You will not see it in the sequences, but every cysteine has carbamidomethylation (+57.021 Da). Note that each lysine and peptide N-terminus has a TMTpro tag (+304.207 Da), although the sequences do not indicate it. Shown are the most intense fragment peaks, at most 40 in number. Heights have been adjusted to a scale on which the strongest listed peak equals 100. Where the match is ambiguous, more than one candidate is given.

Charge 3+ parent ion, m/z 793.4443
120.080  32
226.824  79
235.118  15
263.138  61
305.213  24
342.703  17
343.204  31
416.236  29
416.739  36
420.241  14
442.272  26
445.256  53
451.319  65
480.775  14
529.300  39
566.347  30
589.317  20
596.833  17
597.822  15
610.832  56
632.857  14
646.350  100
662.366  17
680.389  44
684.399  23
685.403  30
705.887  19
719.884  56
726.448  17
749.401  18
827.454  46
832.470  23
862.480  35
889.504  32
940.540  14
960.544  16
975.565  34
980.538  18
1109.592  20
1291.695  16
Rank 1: DIESLLPHNESLFQK - 95%
Modifications: only the fixed ones
Precursor error: -1.2 ppm
Explained intensity: 20%
Bonds covered: 7 of 14
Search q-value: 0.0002
Neutral mass: 2377.311 Da
Fragment ions:
y1: 451.319
y3: 726.448
b1: 420.241
b3: 662.366
b4: 749.401
b5: 862.480
b6: 975.565
imm F: 120.080
tag ion: 305.213
Likely co-fragmented peptide: RIAEDAPYAFLFNDK, 3+, precursor 793.44. Ions: y2 566.347, y3 680.389, y4 827.454, b5 889.504, y5 940.540, b6 960.544, b9 1291.695

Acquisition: Digestion: trypsin. Acquired on Orbitrap Fusion Lumos.